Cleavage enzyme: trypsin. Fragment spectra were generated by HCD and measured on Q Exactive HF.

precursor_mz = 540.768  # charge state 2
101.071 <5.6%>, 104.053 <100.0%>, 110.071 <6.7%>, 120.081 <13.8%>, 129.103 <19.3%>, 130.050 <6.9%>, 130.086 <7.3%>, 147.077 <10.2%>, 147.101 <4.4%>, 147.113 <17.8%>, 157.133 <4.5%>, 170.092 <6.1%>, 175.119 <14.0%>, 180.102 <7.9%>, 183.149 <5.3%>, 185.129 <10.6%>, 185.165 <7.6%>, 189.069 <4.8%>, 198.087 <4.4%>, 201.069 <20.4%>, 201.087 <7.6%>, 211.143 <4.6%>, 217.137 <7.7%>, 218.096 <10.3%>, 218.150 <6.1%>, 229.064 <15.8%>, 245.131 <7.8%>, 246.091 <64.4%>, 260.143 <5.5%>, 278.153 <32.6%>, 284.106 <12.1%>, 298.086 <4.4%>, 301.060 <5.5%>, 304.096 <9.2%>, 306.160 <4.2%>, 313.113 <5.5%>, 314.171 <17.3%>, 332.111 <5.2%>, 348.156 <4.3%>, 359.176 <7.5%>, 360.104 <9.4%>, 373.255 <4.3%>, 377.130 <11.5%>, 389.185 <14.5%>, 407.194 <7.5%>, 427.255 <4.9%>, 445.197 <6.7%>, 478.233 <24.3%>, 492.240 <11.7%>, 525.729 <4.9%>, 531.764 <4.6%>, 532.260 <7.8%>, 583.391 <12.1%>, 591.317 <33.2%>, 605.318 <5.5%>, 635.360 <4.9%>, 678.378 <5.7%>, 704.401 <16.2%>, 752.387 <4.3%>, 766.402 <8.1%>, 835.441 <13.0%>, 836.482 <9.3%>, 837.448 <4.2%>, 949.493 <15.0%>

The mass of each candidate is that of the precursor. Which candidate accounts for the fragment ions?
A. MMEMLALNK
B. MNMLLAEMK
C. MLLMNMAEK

Best fit: B

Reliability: firm
Peak labels:
147.113	y1
278.153	y2
407.194	y3
478.233	y4
591.317	y5
704.401	y6
835.441	y7
949.493	y8
246.091	b2
377.130	b3
129.103	y1-H2O
130.086	y1-NH3
260.143	y2-H2O
389.185	y3-H2O
229.064	b2-NH3
360.104	b3-NH3
218.096	a2
531.764	p-H2O(2+)
157.133	LA-CO internal
185.129	LA internal
201.087	AE internal
217.137	ML-CO internal
245.131	ML internal
314.171	LAE internal
359.176	NML internal
427.255	LLAE internal
104.053	imm. M